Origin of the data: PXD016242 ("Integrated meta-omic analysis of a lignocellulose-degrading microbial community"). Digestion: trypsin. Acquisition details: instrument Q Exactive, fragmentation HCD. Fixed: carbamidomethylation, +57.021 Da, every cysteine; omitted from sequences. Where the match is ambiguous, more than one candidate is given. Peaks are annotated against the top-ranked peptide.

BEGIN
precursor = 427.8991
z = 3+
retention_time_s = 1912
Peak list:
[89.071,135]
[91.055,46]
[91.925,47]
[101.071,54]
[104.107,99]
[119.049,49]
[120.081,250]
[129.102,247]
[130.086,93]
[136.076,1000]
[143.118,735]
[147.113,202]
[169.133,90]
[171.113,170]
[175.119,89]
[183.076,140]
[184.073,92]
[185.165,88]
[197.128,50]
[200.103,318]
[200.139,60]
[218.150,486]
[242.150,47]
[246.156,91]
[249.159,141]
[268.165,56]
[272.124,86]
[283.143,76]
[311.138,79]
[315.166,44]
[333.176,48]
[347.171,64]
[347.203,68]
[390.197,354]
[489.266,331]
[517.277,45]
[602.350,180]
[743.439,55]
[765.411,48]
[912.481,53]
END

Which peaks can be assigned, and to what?
imm. Q 101.071 | imm. F 120.081 | y1-H2O+ 129.102 | y1-NH3+ 130.086 | imm. Y 136.076 | a2+ 143.118 | y1+ 147.113 | b2+ 171.113 | int AQ 200.103 | y2-H2O+ 200.139 | y2+ 218.150 | b3+ 242.150 | int VGD 272.124 | int FY-CO 283.143 | int FY 311.138 | y3-H2O+ 315.166 | y3+ 333.176 | int AQF 347.171 | y4+ 390.197 | y5+ 489.266 | b5+ 517.277 | y6+ 602.350 | y7+ 765.411 | y8+ 912.481

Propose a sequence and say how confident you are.
1) GIAQFYLVGDAK | secure

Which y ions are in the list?
y1, y2, y3, y4, y5, y6, y7 and y8.

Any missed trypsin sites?
No missed sites.

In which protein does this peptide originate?
Phosphate butyryltransferase (ptb2, B5YA15, Coprothermobacter proteolyticus), residues 40 to 51.

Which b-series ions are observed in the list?
b2, b3 and b5.